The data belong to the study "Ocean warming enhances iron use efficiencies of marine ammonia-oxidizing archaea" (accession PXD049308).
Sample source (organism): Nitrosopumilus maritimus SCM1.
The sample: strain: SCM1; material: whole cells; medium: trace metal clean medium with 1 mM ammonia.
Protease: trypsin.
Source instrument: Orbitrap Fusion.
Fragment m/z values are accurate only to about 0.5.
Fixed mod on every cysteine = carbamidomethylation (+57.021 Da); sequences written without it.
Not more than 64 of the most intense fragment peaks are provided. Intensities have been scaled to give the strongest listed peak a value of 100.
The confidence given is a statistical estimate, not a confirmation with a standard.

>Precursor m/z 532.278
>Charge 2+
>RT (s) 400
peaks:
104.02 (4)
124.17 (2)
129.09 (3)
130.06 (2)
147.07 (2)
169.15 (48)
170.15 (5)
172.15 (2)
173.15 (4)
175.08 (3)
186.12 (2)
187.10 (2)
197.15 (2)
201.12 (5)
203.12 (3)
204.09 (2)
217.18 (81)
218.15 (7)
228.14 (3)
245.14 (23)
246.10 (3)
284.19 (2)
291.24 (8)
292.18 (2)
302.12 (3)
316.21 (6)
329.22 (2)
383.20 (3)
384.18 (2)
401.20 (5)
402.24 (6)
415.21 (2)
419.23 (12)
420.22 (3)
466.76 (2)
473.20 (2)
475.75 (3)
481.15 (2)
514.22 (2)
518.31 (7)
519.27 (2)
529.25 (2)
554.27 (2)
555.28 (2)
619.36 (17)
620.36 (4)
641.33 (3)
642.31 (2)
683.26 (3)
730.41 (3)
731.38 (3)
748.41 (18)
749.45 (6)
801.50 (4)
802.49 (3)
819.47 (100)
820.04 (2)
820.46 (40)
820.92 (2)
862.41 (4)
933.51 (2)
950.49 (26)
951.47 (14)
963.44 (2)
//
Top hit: IMAETVQSGK (0.99)
PTMs: none; Molecular formula: C44H78N12O16S; Monoisotopic mass: 1062.5379 Da; Explained intensity: 64%; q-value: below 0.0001; Order taken from the database: T5-V6, S8-K10
Peak labels:
* 291.24 = y3
* 419.23 = y4
* 619.36 = y6
* 748.41 = y7
* 819.47 = y8
* 950.49 = y9
* 475.75 = y9^2
* 245.14 = b2
* 316.21 = b3
* 129.09 = y1-18
* 186.12 = y2-18
* 402.24 = y4-17
* 730.41 = y7-18
* 731.38 = y7-17
* 801.50 = y8-18
* 933.51 = y9-17
* 217.18 = a2
* 104.02 = immonium M
* 420.22 = y4 M+1
* 620.36 = y6 M+1
* 749.45 = y7 M+1
* 951.47 = y9 M+1